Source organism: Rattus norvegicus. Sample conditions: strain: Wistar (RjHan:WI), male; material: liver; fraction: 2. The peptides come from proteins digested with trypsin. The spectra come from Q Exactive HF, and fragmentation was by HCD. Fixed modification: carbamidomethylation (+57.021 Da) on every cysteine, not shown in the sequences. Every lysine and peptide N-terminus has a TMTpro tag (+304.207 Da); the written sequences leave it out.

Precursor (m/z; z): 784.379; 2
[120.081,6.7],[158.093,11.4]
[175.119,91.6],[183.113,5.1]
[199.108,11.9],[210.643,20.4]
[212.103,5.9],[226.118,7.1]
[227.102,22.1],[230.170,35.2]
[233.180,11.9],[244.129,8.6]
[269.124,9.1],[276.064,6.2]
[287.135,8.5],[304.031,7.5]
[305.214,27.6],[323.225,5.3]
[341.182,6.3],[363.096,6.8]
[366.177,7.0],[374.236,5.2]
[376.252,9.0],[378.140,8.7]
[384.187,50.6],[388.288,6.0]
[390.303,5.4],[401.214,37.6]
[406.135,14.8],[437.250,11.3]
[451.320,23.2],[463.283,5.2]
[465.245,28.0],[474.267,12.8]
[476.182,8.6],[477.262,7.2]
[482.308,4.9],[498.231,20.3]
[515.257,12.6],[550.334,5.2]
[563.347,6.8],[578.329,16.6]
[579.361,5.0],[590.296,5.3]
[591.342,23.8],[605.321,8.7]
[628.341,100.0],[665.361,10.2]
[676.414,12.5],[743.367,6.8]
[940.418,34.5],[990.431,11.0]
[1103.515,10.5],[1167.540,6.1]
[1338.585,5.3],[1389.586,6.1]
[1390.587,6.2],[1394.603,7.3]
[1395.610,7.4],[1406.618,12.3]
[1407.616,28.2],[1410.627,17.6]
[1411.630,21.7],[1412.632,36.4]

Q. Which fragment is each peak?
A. 175.119: y1 | 401.214: y3 | 515.257: y4 | 628.341: y5 | 743.367: y6 | 990.431: y8 | 1103.515: y9 | 465.245: b1 | 578.329: b2 | 665.361: b3 | 940.418: b5 | 1167.540: b7 | 158.093: y1-NH3 | 287.135: y2-NH3 | 384.187: y3-NH3 | 498.231: y4-NH3 | 437.250: a1 | 550.334: a2 | 199.108: PE-CO internal | 212.103: NP internal | 227.102: PE internal | 276.064: CD internal | 363.096: SCD internal | 476.182: LSCD internal | 305.214: tag ion

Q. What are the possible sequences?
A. CLSCDLNPER - almost certain